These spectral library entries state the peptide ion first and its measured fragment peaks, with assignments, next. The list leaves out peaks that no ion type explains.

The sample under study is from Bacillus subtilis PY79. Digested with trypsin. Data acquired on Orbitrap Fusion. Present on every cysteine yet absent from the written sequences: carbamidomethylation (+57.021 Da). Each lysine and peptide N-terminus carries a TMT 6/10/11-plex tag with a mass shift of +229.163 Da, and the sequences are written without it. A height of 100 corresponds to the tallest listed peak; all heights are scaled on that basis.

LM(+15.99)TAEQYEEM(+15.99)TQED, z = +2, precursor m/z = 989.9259
101.07;17 = immonium Q
102.06;8 = immonium E
134.04;13 = y1
136.08;33 = immonium Y
230.17;86 = tag ion
245.08;21 = y2-H2O
315.26;27 = a1
343.26;35 = b1
373.14;16 = y3-H2O
426.29;18 = b2-CH4SO
490.29;10 = b2
527.34;17 = b3-CH4SO
591.34;27 = b3
598.38;27 = b4-CH4SO
634.38;9 = a4
644.36;7 = b4-H2O
662.38;38 = b4
727.42;64 = b5-CH4SO
763.42;10 = a5
791.42;69 = b5
855.48;89 = b6-CH4SO
891.48;12 = a6
919.48;100 = b6
1018.54;34 = b7-CH4SO
1054.55;13 = a7
1082.54;24 = b7
1147.59;41 = b8-CH4SO
1211.58;23 = b8
1276.63;20 = b9-CH4SO
1340.62;11 = b9
Reliability: 0.99

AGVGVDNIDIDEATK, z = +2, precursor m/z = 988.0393
201.09;4 = internal-EA
201.12;4 = internal-ID-CO
229.12;10 = internal-ID
230.08;4 = internal-DN
230.17;100 = tag ion
245.08;3 = internal-DE
273.21;18 = a1
301.21;25 = b1
316.11;4 = internal-DEA
330.23;5 = a2
343.16;4 = internal-DNI
358.23;41 = b2
376.28;35 = y1
429.20;3 = internal-IDEA
429.30;32 = a3
457.30;28 = b3
458.19;3 = internal-DNID
477.32;25 = y2
514.32;38 = b4
548.36;23 = y3
585.39;16 = a5
613.39;15 = b5
659.39;7 = y4-H2O
677.40;34 = y4
728.42;55 = b6
792.43;17 = y5
814.46;3 = a7
842.46;29 = b7
905.52;22 = y6
927.55;7 = a8
955.54;10 = b8
1020.54;17 = y7
1053.54;3 = b9-NH3
1070.57;41 = b9
1133.63;4 = y8
1183.65;4 = b10
1247.67;11 = y9
1298.68;16 = b11
1362.69;5 = y10
1427.72;4 = b12
1518.79;3 = y12
Reliability: 0.99

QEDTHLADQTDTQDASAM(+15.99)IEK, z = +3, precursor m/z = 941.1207
101.07;1 = immonium Q
110.07;25 = immonium H
211.12;2 = internal-TH-CO
212.10;2 = internal-QT-H2O
217.08;2 = internal-DT
230.11;2 = internal-QT
230.17;26 = tag ion
239.11;4 = internal-TH
244.09;4 = internal-DQ
300.16;1 = internal-LAD
315.13;2 = internal-ADQ
327.13;3 = internal-DQT-H2O
330.24;1 = a1
345.14;4 = internal-DQT
352.20;2 = internal-THL
358.23;5 = b1
376.28;25 = y1
411.70;6 = b5-H2O++
437.22;2 = internal-HLAD
460.17;1 = internal-DQTD
487.27;6 = b2
487.31;2 = y2-H2O
505.32;22 = y2
512.77;9 = b7++
602.30;46 = b3
618.40;19 = y3
634.31;7 = b9++
675.35;4 = a4
685.34;10 = b4-H2O
701.44;20 = y4-CH4SO
703.35;54 = b4
765.44;3 = y4
772.48;17 = y5-CH4SO
812.41;15 = a5
822.40;4 = b5-H2O
836.48;3 = y5
840.41;100 = b5
859.51;22 = y6-CH4SO
923.51;4 = y6
925.49;5 = a6
930.55;13 = y7-CH4SO
953.49;34 = b6
994.55;3 = y7
1024.53;5 = b7
1045.57;13 = y8-CH4SO
1109.57;2 = y8
1139.55;47 = b8
1173.63;3 = y9-CH4SO
1267.61;3 = b9
1274.68;2 = y10-CH4SO
1350.65;5 = b10-H2O
1389.71;2 = y11-CH4SO
1465.68;6 = b11-H2O
1483.69;11 = b11
1566.73;7 = b12-H2O
1809.82;4 = b14-H2O
1827.82;5 = b14
Reliability: 0.99

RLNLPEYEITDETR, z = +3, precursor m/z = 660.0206
102.06;7 = immonium E
136.08;40 = immonium Y
158.09;9 = y1-NH3
175.12;29 = y1
183.15;8 = internal-LP-CO
197.13;4 = internal-IT-H2O
199.11;8 = internal-PE-CO
211.14;4 = internal-LP
215.14;5 = internal-IT
217.08;4 = internal-TD
227.10;14 = internal-PE
230.17;44 = tag ion
259.14;8 = y2-NH3
265.12;4 = internal-EY-CO
276.17;41 = y2
293.11;7 = internal-EY
298.69;3 = b3-NH3++
346.13;4 = internal-TDE
386.27;9 = b1
387.20;4 = y3-H2O
390.17;5 = internal-PEY
405.21;29 = y3
482.33;10 = b2-NH3
519.21;5 = internal-PEYE
520.24;9 = y4
585.40;16 = a3
596.37;38 = b3-NH3
613.40;40 = b3
621.29;35 = y5
679.39;7 = b9++
698.49;93 = a4
709.46;29 = b4-NH3
726.48;21 = b4
734.37;32 = y6
795.54;6 = a5
823.54;14 = b5
845.40;9 = y7-H2O
863.41;27 = y7
924.58;53 = a6
935.55;12 = b6-NH3
952.58;84 = b6
1026.47;37 = y8
1087.65;22 = a7
1115.64;33 = b7
1137.51;9 = y9-H2O
1155.52;17 = y9
1216.69;37 = a8
1226.68;5 = b8-H2O
1244.68;100 = b8
1252.57;28 = y10
1440.81;6 = b10-H2O
1458.81;3 = b10
1555.83;11 = b11-H2O
1702.88;9 = b12
Reliability: 0.99